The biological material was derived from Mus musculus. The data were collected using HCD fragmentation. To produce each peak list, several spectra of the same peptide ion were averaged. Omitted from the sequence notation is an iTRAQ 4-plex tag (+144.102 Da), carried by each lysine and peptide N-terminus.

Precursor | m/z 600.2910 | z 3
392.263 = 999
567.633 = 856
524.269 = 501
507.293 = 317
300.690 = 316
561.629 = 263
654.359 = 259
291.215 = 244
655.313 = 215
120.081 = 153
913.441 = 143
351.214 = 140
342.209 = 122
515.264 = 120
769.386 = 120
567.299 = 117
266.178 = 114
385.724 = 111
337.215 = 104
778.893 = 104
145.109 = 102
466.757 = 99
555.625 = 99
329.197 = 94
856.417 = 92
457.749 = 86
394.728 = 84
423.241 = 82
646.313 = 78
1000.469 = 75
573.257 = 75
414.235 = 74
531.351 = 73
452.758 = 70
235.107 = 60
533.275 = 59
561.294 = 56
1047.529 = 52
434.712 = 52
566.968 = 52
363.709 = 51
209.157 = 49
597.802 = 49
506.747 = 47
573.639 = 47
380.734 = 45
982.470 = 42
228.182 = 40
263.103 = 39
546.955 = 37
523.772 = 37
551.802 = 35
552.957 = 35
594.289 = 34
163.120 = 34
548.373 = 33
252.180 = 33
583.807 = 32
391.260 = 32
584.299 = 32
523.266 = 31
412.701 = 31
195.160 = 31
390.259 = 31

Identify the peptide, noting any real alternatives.
KNS(+79.97)TSGSDFDTK, 95%; else KNST(+79.97)SGSDFDTK, 5%

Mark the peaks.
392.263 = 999 y2+
567.633 = 856 precursor-H3PO4+++
524.269 = 501 b8-H3PO4++
507.293 = 317 y3+
300.690 = 316 b3-H3PO4++
561.629 = 263 ?
654.359 = 259 y4+
291.215 = 244 y1+
655.313 = 215 b10-H3PO4++
120.081 = 153 imm. F
913.441 = 143 y7+
351.214 = 140 b4-H3PO4++
342.209 = 122 ?
515.264 = 120 ?
769.386 = 120 y5+
567.299 = 117 ?
266.178 = 114 b2++
385.724 = 111 ?
337.215 = 104 ?
778.893 = 104 ?
145.109 = 102 tag ion
466.757 = 99 b7-H3PO4++
555.625 = 99 ?
329.197 = 94 ?
856.417 = 92 y6+
457.749 = 86 ?
394.728 = 84 b5-H3PO4++
423.241 = 82 b6-H3PO4++
646.313 = 78 ?
1000.469 = 75 y8+
573.257 = 75 b8++
414.235 = 74 ?
531.351 = 73 b2+
452.758 = 70 ?
235.107 = 60 internal-DF-CO
533.275 = 59 ?
561.294 = 56 ?
1047.529 = 52 b8-H3PO4+
434.712 = 52 b5-H2O++
566.968 = 52 ?
363.709 = 51 ?
209.157 = 49 b1++
597.802 = 49 b9-H3PO4++
506.747 = 47 ?
573.639 = 47 ?
380.734 = 45 ?
982.470 = 42 y8-H2O+
228.182 = 40 ?
263.103 = 39 internal-DF
546.955 = 37 ?
523.772 = 37 ?
551.802 = 35 ?
552.957 = 35 ?
594.289 = 34 precursor-H2O+++
163.120 = 34 ?
548.373 = 33 ?
252.180 = 33 ?
583.807 = 32 ?
391.260 = 32 ?
584.299 = 32 ?
523.266 = 31 ?
412.701 = 31 ?
195.160 = 31 ?
390.259 = 31 ?

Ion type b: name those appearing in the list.
b1, b2 and b8.

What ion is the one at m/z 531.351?
Ion: b2+. m/z: 531.351. Corresponds to the first 2 residues (KN), charge 1+.

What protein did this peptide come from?
Transcriptional regulator ATRX (Atrx, Q61687), residues 764 to 775.